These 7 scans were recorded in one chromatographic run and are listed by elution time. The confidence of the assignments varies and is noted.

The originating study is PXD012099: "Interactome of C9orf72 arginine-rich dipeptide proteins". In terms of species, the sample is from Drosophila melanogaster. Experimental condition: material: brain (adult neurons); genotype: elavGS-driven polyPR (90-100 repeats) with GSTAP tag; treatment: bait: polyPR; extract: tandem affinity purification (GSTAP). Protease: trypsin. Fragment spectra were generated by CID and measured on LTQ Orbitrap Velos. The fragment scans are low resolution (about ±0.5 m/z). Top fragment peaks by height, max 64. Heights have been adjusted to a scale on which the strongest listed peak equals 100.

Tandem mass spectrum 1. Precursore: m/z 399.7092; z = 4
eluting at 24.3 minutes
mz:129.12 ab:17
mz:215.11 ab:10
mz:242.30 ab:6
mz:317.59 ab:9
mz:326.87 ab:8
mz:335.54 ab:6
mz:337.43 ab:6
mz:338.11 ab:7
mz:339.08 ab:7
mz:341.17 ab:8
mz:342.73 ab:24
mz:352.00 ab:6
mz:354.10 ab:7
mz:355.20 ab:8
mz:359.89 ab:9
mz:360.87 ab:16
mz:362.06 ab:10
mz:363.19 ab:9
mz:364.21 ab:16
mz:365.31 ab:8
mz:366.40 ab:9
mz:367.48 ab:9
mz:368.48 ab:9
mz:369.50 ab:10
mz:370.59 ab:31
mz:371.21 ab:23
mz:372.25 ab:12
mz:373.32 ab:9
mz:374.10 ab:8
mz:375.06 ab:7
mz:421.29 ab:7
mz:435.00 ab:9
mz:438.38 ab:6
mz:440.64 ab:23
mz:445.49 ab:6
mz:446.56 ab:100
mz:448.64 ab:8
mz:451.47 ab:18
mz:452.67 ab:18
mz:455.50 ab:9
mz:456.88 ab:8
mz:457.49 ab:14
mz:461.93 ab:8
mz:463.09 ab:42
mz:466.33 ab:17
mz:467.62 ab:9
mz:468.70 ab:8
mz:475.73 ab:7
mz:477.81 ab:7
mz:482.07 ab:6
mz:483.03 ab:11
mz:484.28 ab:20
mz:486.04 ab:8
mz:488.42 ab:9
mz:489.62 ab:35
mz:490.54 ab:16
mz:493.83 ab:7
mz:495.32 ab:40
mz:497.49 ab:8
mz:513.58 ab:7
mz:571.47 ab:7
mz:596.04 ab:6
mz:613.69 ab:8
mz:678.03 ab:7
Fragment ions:
- 484.28: y(4)
- 613.69: y(10)++
- 678.03: y(11)++ +E
- 495.32: y(12)+++ +K
- 242.30: b(2) +LK
- 571.47: b(5) +EAE
- 129.12: y(1)-H2O
- 371.21: b(3) or y(6)++
Candidate: LKEAEQRAE(+57.02)HAEK - unlikely; alternatively LKEAE(+57.02)QRAEHAEK - unlikely
Same sequence; the site is what is uncertain.
Measured neutral mass: 1594.808 Da

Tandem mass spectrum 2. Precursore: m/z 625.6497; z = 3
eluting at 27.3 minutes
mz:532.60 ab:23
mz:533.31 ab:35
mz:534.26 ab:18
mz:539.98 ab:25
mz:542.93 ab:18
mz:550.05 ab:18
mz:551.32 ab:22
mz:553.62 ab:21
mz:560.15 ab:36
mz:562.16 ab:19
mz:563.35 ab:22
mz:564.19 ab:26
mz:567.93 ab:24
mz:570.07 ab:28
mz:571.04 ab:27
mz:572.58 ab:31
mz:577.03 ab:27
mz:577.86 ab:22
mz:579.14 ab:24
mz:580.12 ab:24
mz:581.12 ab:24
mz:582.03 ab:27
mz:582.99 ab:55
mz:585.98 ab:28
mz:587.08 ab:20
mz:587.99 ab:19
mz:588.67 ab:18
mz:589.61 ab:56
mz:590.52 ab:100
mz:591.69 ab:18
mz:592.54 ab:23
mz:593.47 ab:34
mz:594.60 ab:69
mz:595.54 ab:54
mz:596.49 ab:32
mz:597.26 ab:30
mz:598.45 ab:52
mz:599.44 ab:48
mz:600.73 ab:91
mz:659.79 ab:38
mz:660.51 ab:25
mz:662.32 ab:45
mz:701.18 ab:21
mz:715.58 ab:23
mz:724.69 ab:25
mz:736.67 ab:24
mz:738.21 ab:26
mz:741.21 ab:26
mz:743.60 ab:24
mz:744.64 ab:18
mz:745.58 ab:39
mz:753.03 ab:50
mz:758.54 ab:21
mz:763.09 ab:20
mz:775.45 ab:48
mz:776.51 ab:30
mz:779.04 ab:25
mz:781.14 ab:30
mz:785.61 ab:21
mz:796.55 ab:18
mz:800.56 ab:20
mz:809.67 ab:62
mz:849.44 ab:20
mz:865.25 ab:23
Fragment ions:
- 533.31: y(4)
- 662.32: y(5) +E
- 775.45: y(6) +L
- 560.15: y(9)++ +NTE
- 659.79: y(11)++ +KA
- 753.03: y(12)++ +E(+57.02)
- 809.67: y(13)++ +L
- 800.56: b(13)++ or y(13)-H2O++
- 776.51: y(6) isotope
Candidate: EQLE(+57.02)KANTELEEKEK - possible; alternatively (+57.02)-EQLEKANTELEEKEK - unlikely; alternatively E(+57.02)QLEKANTELEEKEK - unlikely
Same sequence; the site is what is uncertain.
Measured neutral mass: 1873.927 Da

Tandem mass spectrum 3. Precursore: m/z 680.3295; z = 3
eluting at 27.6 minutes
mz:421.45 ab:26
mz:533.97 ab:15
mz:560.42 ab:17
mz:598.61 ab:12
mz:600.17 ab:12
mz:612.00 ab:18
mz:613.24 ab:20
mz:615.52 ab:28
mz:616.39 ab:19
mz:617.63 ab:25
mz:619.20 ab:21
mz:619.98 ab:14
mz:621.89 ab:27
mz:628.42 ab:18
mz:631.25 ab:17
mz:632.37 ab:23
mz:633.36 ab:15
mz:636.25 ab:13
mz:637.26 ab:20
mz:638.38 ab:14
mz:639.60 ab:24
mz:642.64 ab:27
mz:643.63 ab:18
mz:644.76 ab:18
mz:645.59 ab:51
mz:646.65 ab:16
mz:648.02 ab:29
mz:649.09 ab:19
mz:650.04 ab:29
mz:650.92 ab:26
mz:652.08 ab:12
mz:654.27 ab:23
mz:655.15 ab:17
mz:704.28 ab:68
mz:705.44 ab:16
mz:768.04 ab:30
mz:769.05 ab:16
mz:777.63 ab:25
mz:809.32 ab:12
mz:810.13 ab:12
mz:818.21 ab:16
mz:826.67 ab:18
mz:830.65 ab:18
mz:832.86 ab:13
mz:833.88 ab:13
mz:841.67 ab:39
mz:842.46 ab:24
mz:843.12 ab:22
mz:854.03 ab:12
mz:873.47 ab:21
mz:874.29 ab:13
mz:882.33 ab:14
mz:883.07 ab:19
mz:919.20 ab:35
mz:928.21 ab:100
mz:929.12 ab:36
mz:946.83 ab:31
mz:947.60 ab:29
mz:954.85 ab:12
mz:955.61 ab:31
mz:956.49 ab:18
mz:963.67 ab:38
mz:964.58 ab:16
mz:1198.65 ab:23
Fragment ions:
- 841.67: y(7)
- 421.45: y(7)++
- 777.63: y(13)++
- 928.21: y(15)++ +DE(+57.02)
- 963.67: y(16)++ +A
- 826.67: b(7)
- 955.61: b(8) +E
- 1198.65: b(10) +QD
- 600.17: b(10)++
- 768.04: b(13)++ +HAQ
- 946.83: b(16)++ +TQE
- 919.20: y(15)-H2O++
- 704.28: y(6) or b(12)++
Candidate: LADE(+57.02)LRAEQDHAQTQEK - unlikely; alternatively LAD(+57.02)ELRAEQDHAQTQEK - unlikely; alternatively LADELRAE(+57.02)QDHAQTQEK - unlikely
Same sequence; the site is what is uncertain.
Measured neutral mass: 2037.967 Da

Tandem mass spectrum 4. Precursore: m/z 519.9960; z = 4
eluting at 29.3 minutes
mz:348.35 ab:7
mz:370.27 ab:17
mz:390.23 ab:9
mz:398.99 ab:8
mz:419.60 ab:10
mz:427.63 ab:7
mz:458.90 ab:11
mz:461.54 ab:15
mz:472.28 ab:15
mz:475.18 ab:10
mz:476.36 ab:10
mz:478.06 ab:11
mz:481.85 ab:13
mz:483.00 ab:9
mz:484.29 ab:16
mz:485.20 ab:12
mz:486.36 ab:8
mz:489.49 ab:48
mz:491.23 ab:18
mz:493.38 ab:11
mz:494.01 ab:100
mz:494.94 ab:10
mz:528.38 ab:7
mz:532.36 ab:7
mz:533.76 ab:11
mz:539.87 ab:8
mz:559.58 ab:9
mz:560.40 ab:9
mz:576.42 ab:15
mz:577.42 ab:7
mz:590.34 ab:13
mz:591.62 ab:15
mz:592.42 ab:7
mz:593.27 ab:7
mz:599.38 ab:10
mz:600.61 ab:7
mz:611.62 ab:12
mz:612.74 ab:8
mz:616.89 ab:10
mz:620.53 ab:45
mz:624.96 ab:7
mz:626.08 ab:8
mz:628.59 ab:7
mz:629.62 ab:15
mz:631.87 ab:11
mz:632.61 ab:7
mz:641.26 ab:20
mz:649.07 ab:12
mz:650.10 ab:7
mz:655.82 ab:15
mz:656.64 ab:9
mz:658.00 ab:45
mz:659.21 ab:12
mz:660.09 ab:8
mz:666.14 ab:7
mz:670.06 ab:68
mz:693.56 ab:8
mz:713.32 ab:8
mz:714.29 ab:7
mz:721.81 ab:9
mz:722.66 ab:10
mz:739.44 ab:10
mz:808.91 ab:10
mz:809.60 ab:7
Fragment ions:
- 576.42: y(5)
- 739.44: y(6) +Y
- 641.26: y(12)++
- 620.53: b(12)++
- 670.06: b(13)++ +V
- 808.91: b(15)++ +YD
- 577.42: y(5) isotope
Candidate: GTRGEH(+57.02)TEAEGGVYDISNK - unlikely; alternatively (+57.02)-GTRGEHTEAEGGVYDISNK - unlikely; alternatively GTRGE(+57.02)HTEAEGGVYDISNK - unlikely
Same sequence; the site is what is uncertain.
Measured neutral mass: 2075.955 Da

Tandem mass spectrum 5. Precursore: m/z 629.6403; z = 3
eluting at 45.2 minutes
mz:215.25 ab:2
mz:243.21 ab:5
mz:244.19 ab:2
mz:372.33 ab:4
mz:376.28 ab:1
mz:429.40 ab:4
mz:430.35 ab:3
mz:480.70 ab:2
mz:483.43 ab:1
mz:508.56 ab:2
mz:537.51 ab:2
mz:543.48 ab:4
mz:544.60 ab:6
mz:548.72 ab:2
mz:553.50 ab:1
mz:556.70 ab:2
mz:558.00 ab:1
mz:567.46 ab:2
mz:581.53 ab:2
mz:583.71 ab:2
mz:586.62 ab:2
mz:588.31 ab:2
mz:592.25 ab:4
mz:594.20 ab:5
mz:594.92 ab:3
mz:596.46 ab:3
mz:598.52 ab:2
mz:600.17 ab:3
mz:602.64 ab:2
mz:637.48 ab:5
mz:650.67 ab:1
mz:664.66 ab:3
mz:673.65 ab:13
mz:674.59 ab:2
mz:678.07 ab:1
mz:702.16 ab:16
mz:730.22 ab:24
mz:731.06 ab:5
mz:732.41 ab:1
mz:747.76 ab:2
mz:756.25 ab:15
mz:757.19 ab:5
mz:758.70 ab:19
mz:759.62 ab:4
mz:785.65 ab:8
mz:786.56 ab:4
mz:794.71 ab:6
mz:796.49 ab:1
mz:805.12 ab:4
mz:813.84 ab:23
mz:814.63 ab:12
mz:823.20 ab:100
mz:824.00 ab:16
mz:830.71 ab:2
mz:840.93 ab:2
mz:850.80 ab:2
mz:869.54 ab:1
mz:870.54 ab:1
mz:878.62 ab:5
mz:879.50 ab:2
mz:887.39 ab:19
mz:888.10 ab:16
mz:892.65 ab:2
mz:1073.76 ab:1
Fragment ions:
- 730.22: y(6)
- 544.60: y(9)++ +EVE
- 637.48: y(10)++ +E(+57.02)
- 702.16: y(11)++ +E
- 758.70: y(12)++ +L
- 823.20: y(13)++ +E
- 887.39: y(14)++ +E
- 592.25: y(14)+++
- 243.21: b(2) +IE
- 372.33: b(3) +E
- 813.84: y(13)-H2O++
- 878.62: y(14)-H2O++
- 596.46: b(5)-H2O
- 215.25: a(2)
- 731.06: y(6) isotope
Candidate: IEELEE(+57.02)EVEAERQAR - possible; alternatively IEELEEE(+57.02)VEAERQAR - unlikely; alternatively IEELEEEVE(+57.02)AERQAR - unlikely
Same sequence; the site is what is uncertain.
Measured neutral mass: 1885.899 Da

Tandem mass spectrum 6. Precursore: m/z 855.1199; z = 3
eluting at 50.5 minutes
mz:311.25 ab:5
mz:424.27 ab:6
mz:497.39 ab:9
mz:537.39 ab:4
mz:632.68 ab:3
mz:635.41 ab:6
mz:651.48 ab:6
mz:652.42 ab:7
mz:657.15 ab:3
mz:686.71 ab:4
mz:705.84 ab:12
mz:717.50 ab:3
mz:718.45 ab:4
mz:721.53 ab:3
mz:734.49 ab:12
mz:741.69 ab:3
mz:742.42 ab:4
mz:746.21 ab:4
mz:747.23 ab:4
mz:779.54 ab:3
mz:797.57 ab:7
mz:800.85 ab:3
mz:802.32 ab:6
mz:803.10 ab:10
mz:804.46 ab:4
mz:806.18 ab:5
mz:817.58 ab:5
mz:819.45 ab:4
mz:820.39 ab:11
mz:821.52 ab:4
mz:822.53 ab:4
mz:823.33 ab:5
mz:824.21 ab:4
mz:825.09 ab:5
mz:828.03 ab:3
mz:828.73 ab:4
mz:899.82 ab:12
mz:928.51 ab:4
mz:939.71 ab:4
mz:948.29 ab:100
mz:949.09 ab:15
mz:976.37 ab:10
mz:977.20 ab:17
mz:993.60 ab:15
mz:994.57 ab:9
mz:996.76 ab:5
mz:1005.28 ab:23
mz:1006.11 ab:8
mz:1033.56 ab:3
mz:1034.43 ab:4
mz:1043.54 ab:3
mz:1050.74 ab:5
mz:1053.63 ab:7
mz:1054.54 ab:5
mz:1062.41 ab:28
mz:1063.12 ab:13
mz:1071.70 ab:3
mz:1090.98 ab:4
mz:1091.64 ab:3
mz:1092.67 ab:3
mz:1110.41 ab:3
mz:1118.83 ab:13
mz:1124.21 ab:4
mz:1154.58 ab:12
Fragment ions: no assignments
Candidate: not identified
Measured neutral mass: 2562.338 Da

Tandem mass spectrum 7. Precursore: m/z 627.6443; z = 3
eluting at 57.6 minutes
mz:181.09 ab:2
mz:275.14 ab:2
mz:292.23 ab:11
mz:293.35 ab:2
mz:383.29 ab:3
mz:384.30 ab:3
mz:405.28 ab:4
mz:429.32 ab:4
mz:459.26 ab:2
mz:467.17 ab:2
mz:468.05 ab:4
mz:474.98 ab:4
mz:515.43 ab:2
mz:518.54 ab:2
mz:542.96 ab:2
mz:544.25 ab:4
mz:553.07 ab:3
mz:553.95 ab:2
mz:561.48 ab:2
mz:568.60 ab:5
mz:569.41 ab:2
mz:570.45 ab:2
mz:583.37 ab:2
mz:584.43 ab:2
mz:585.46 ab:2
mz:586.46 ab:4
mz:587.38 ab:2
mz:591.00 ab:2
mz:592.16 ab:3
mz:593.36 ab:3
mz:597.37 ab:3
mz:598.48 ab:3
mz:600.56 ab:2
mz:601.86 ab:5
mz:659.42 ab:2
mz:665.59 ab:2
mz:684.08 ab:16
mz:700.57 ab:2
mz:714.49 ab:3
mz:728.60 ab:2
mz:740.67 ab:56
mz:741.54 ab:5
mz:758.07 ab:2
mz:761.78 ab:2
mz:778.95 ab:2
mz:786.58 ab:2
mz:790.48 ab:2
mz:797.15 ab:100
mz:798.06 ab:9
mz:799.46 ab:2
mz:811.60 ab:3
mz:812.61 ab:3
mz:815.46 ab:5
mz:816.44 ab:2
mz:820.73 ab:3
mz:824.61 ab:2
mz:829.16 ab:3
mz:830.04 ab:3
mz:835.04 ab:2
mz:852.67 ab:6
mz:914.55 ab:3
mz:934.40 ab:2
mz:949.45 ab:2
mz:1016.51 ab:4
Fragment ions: no assignments
Candidate: not identified
Measured neutral mass: 1879.911 Da